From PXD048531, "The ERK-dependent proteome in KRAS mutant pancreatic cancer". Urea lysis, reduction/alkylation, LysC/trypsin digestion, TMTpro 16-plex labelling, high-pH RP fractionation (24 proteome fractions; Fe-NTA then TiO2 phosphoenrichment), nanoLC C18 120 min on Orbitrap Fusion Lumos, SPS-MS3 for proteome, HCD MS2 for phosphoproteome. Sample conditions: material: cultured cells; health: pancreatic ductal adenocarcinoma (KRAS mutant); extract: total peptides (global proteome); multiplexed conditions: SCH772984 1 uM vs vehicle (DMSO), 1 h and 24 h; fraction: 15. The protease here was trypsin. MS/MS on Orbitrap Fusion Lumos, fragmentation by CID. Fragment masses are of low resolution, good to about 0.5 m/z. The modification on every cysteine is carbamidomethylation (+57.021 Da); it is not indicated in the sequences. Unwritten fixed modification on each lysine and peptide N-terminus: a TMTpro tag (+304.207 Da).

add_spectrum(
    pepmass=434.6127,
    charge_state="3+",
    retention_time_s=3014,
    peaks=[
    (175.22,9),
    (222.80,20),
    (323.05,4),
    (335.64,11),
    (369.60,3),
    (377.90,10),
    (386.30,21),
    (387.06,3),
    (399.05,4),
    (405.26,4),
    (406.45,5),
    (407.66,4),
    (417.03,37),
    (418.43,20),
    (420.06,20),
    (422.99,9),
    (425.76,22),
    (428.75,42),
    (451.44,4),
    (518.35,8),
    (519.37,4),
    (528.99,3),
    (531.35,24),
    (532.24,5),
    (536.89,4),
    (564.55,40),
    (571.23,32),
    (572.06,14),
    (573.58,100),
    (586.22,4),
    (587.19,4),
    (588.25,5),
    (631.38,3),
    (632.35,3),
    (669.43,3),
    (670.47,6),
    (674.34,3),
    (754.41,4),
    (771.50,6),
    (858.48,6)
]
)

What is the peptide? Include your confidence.
LIPTELRR
Reliability: 0.98
Not ruled out: n/a

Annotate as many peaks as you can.
175.22: y1+ | 222.80: y3++ | 386.30: y6++ | 418.43: b1+ | 428.75: parent-H2O+++ | 531.35: b2+ | 532.24: b2+ 13C | 564.55: b7++ | 573.58: y4+ | 674.34: y5+ | 771.50: y6+ | 858.48: b5+